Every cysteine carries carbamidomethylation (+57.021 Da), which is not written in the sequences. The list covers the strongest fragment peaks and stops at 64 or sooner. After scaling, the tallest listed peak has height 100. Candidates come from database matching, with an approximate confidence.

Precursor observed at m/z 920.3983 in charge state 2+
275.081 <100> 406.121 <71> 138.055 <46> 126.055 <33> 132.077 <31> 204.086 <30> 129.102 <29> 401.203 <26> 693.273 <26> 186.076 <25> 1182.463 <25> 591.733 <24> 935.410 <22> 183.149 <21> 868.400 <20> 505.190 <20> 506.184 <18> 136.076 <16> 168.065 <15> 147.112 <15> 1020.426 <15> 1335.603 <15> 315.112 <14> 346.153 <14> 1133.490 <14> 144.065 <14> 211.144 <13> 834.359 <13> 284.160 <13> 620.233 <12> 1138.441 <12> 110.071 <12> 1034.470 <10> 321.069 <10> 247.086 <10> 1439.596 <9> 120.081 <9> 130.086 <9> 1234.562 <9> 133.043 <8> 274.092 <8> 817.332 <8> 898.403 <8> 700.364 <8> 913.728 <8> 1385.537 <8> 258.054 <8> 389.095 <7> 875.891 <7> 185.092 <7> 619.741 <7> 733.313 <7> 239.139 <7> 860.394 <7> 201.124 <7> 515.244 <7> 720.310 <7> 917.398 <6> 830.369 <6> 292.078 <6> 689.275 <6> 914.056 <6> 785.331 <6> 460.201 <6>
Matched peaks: 401.203 = y(4) | 515.244 = y(5) +N | 700.364 = y(7) +GK | 860.394 = y(8) +C | 1020.426 = y(9) +C | 1234.562 = y(11) +TL | 1335.603 = y(12) +T | 275.081 = b(2) +NC | 406.121 = b(3) +M | 505.190 = b(4) +V | 1439.596 = b(12) | 720.310 = b(12)²⁺ | 258.054 = b(2)-NH3 | 389.095 = b(3)-NH3 | 689.275 = b(6)-H2O | 247.086 = a(2) | 346.153 = int CGK | 460.201 = int CGKN | 506.184 = int CCGK | 133.043 = immonium C(cam)
Match: NCMVTTLCCGKNPLGD (near certain)
Theoretical neutral mass: 1838.7783 Da
Precursor error: +2.0 ppm
Explained intensity: 36%
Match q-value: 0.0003
Organism: Bos taurus
Neutral mass: 1838.782 Da
Cleavage: one end was not made by the enzyme

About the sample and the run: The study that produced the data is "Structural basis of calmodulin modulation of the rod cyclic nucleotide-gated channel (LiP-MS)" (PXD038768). Sample: Bos taurus. Experimental condition: material: rod outer segment membranes. Digestion: trypsin. The peptide ions were fragmented by HCD; the mass spectrometer was Orbitrap Exploris 480.